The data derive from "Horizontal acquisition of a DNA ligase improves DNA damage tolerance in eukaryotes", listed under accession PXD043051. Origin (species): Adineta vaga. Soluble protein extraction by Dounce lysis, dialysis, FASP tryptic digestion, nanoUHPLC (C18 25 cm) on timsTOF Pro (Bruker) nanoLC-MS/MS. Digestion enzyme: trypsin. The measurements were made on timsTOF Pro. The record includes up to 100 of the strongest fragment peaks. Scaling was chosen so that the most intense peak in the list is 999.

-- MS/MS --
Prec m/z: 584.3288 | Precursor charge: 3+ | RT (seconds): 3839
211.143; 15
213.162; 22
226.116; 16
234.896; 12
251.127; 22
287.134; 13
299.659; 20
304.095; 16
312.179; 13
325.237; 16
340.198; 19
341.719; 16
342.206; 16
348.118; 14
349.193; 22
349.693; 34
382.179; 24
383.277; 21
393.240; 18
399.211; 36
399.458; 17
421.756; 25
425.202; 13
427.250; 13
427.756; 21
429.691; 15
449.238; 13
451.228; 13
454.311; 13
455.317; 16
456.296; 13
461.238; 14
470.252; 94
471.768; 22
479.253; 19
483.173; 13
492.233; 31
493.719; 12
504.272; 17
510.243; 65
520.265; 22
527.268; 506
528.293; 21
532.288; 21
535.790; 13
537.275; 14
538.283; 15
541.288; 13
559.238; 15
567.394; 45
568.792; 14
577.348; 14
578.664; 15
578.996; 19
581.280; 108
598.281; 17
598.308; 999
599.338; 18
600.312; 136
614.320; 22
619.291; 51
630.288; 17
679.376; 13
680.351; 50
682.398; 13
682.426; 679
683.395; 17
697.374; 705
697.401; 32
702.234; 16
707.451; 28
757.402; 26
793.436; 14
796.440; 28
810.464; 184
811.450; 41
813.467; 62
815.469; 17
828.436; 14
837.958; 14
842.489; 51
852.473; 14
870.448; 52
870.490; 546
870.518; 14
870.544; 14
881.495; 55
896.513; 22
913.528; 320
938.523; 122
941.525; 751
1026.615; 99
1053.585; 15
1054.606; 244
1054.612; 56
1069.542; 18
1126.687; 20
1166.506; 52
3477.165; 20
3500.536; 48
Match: RLIALDMGALVAGASHR (confidence 99%)
Formula: C75H131N25O21S; Mass error: -1.5 ppm; Backbone bonds with an ion: 13 of 16; Measured neutral mass: 1749.965 Da; Residues the ladder does not order: R1-I3, H16-R17
Marked peaks: {"y(2)": 312.179, "y(3)": 399.211, "y(4)": 470.252, "y(5)": 527.268, "y(6)": 598.308, "y(6)++": 299.659, "y(7)": 697.374, "y(7)++": 349.193, "y(8)": 810.464, "y(9)": 881.495, "y(10)": 938.523, "y(11)": 1069.542, "b(3)": 383.277, "b(4)": 454.311, "b(5)": 567.394, "b(6)": 682.426, "b(6)++": 341.719, "b(7)": 813.467, "b(8)": 870.490, "b(9)": 941.525, "b(10)": 1054.606, "b(11)++": 577.348, "y(3)-NH3": 382.179, "y(5)-NH3": 510.243, "y(6)-NH3": 581.280, "y(7)-H2O": 679.376, "y(7)-NH3": 680.351, "y(8)-NH3": 793.436, "b(7)-NH3": 796.440, "b(8)-H2O": 852.473, "a(8)": 842.489, "a(9)": 913.528, "a(10)": 1026.615, "prec-NH3+++": 578.664, "LV internal": 213.162, "AGAS internal": 287.134, "DMG internal": 304.095, "prec-NH3+++ 13C": 578.996}